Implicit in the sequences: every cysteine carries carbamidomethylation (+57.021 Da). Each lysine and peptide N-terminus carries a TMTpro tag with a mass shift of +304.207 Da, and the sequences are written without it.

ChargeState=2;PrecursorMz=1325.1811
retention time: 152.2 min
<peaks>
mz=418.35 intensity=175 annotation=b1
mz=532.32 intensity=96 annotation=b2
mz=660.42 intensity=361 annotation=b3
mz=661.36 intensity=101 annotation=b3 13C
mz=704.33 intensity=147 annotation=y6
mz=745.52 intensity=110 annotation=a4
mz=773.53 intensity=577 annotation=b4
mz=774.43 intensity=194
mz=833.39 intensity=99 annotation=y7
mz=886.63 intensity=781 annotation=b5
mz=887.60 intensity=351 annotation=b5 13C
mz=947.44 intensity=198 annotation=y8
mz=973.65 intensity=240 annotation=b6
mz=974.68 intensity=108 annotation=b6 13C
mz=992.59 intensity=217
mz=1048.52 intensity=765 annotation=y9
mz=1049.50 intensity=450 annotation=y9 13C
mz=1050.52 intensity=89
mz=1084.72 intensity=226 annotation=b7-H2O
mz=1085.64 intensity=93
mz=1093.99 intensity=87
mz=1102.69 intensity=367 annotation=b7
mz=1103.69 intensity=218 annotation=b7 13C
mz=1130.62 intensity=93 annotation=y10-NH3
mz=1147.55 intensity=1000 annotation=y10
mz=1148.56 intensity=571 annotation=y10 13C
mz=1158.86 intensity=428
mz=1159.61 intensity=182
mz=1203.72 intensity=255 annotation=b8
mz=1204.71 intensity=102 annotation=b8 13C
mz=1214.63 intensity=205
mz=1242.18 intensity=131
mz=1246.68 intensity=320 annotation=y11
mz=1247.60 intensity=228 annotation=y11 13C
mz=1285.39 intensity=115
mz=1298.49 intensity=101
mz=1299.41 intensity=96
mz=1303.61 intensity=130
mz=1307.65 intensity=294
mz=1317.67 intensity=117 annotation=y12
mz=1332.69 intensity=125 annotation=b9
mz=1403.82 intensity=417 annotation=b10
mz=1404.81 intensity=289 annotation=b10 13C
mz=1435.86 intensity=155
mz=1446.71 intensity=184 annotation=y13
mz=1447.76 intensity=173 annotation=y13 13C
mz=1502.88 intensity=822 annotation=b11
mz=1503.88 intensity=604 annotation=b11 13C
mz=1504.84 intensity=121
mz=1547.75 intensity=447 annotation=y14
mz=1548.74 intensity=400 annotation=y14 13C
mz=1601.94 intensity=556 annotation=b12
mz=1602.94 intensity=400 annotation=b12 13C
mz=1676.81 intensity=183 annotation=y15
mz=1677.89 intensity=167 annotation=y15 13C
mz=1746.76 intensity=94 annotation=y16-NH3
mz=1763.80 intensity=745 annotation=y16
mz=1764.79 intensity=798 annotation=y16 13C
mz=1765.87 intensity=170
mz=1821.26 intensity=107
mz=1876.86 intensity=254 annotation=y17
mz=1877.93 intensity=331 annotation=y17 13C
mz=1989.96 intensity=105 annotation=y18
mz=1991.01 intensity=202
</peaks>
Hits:
1. INQLISETEAVVTNELEDGDR | very high, 99%
Formula: C105[13C]7H186N28[15N]2O43
Theoretical neutral mass: 2648.3466 Da
Matched intensity: 83%
Neutral mass: 2648.348 Da

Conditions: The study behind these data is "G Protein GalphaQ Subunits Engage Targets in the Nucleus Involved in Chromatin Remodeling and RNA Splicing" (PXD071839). The sample was prepared from Homo sapiens. Proximity labeling screen to identify signaling partners of the G protein alpha subunit Galphaq in HEK293A cells using TurboID fused to wild-type or constitutively active (Q209L) Galphaq, with a plasma membrane-targeted TurboID-CaaX as a non-specific control, each in triplicate. Biotinylated proteins were captured by streptavidin and quantified by TMT10plex multiplexed LC-MS/MS. Conditions of this sample: strain: HEK293A; material: cells; extract: streptavidin pulldown of biotinylated proteins; multiplexed conditions: Galphaq(Q209L)-TurboID, Galphaq(wild type)-TurboID, TurboID-CaaX control. Digestion was done with trypsin. Mass spectrometer: Orbitrap Fusion. Fragmentation method: CID. Low-resolution MS/MS; allow 0.5 m/z on fragment masses.